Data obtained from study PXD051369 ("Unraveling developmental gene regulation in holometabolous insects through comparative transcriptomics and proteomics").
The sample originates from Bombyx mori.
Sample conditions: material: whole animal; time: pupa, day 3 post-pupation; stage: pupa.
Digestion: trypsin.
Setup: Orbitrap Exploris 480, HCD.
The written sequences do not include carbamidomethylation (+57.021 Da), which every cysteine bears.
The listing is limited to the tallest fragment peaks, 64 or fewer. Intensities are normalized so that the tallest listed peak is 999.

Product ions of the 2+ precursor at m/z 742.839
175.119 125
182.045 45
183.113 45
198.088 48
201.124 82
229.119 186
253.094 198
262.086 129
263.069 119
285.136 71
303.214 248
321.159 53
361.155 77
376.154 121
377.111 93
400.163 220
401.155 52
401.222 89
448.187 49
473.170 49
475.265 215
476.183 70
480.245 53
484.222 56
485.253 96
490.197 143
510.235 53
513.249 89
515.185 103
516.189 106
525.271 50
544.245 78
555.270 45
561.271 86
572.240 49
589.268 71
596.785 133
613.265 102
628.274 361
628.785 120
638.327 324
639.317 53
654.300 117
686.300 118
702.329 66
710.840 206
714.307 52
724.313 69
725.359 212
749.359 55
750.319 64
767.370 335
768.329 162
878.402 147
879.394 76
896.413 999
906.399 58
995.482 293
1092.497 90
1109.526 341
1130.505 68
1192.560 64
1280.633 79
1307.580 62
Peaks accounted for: y(2) at 303.214, y(4) at 475.265, y(5) at 638.327, y(6) at 767.370, y(7) at 896.413, y(8) at 995.482, y(9) at 1109.526, y(9)++ at 555.270, y(10)++ at 628.785, y(11)++ at 686.300, b(2) at 229.119, b(3) at 376.154, b(4) at 490.197, b(5) at 589.268, y(6)-H2O at 749.359, y(7)-H2O at 878.402, y(7)-NH3 at 879.394, y(9)-NH3 at 1092.497, y(10)-CH4SO at 1192.560, y(10)-CH4SO++ at 596.785, y(11)-CH4SO++ at 654.300, b(4)-NH3 at 473.170, b(5)-CH4SO at 525.271, b(5)-NH3 at 572.240, a(2) at 201.124, a(5) at 561.271, parent-CH4SO++ at 710.840, internal M[+15.9949]N at 262.086, internal DM[+15.9949] at 263.069, internal M[+15.9949]NV at 361.155, internal DM[+15.9949]N at 377.111, internal DM[+15.9949]NV at 476.183
Shortlist: {"LDM[+15.9949]NVEEYGDRK": 0.99}
Chemical formula: C61H97N17O24S; Monoisotopic mass: 1483.6613 Da; Explained intensity: 63%; Observed mass: 1483.663 Da